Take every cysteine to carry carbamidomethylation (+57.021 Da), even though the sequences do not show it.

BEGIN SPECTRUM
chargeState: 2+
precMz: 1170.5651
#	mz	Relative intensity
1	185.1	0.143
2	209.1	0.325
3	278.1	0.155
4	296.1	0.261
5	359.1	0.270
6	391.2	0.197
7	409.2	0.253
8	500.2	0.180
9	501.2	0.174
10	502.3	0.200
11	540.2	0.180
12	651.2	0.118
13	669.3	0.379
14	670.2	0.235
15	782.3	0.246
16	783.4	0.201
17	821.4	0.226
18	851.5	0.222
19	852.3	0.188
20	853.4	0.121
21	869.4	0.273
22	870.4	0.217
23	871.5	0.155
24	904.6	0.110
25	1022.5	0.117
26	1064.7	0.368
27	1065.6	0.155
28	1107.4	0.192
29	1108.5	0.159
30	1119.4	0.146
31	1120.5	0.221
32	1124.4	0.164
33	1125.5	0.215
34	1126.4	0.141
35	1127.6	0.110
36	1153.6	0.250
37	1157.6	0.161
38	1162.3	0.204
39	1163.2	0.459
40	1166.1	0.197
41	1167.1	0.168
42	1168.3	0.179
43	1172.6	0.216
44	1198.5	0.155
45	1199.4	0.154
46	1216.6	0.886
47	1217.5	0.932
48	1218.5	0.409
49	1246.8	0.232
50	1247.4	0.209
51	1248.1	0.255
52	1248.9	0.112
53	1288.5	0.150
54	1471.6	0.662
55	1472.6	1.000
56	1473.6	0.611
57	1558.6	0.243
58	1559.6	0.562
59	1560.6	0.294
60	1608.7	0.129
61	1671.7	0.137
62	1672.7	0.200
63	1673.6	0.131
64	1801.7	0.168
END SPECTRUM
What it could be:
1) AHSLMELSPSAPPGGSPHLDSSR(+10.01) [99%]
Modifications: a heavy SILAC label on R23
Calculated mass: 2339.1204 Da
Mass error: -2.0 ppm
Intensity explained: 34%
Protein: Stromal interaction molecule 1 (STIM1, Q13586)
Protein positions: 593-615
Protein's organism: Homo sapiens
Stretches of unproven order: A1-H2, P9-A11, G14-S16, P17-D20
Fragment matches: 185.1 y1, 209.1 b2, 278.1 b3-H2O, 296.1 b3, 359.1 y3, 391.2 b4-H2O, 409.2 b4, 540.2 b5, 651.2 b6-H2O, 669.3 b6, 782.3 b7, 821.4 y7, 851.5 b8-H2O, 869.4 b8, 1022.5 y10, 1119.4 y11, 1124.4 b11, 1216.6 y12, 1471.6 y15, 1558.6 y16, 1671.7 y17

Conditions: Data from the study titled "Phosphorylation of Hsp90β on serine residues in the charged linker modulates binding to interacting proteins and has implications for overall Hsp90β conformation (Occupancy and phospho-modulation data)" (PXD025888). Derived from Homo sapiens. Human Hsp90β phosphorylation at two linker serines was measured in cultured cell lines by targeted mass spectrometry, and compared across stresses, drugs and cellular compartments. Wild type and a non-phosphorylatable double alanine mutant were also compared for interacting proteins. What were the spectra measured on? Orbitrap Fusion. Fragments were measured at unit resolution, so match them within 0.5 m/z.